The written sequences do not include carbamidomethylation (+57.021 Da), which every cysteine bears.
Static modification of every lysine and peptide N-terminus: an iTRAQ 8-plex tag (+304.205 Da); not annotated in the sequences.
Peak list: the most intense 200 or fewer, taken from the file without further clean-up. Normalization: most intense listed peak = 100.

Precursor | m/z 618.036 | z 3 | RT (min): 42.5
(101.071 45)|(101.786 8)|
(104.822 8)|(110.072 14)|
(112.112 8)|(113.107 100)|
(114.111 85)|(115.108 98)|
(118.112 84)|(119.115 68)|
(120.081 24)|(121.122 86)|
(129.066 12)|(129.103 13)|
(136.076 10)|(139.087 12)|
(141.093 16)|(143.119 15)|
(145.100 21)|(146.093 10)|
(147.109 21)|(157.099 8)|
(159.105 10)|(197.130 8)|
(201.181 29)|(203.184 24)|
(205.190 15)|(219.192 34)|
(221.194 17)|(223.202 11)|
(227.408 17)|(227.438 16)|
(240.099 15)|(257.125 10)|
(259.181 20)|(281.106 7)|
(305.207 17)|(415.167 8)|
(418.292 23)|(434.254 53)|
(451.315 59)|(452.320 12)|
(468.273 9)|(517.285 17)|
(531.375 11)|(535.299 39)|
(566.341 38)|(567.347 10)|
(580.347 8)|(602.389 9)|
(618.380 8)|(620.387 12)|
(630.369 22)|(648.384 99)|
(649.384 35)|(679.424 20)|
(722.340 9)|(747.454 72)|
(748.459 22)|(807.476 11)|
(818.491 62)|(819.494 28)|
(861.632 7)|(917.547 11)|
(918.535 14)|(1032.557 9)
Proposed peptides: {"ETLVAVQQLDK": 0.99}
Mods: only the fixed ones | Formula: C68[13C]14H142N20[15N]2O25 | Calculated mass: 1851.0927 Da | Bond coverage: 10 of 10 | Order not shown by the fragments: none
Fragment ions: 113.107 tag reporter | 648.384 b3 | 115.108 tag reporter | 121.122 tag reporter | 114.111 tag reporter | 118.112 tag reporter | 747.454 b4 | 119.115 tag reporter | 818.491 b5 | 451.315 y1 | 434.254 b1 | 101.071 Q immonium | 535.299 b2 | 566.341 y2 | 649.384 b3 M+1 | 819.494 b5 M+1 | 630.369 b3-H2O | 748.459 b4 M+1 | 679.424 y3 | 517.285 b2-H2O | 620.387 a3 | 452.320 y1 M+1 | 917.547 b6 | 807.476 y4 | 567.347 y2 M+1 | 468.273 y5^2

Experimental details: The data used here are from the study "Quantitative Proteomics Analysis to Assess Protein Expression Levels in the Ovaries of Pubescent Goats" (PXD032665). Biological source: Capra hircus. Cleavage enzyme: trypsin. Which instrument? Q Exactive HF.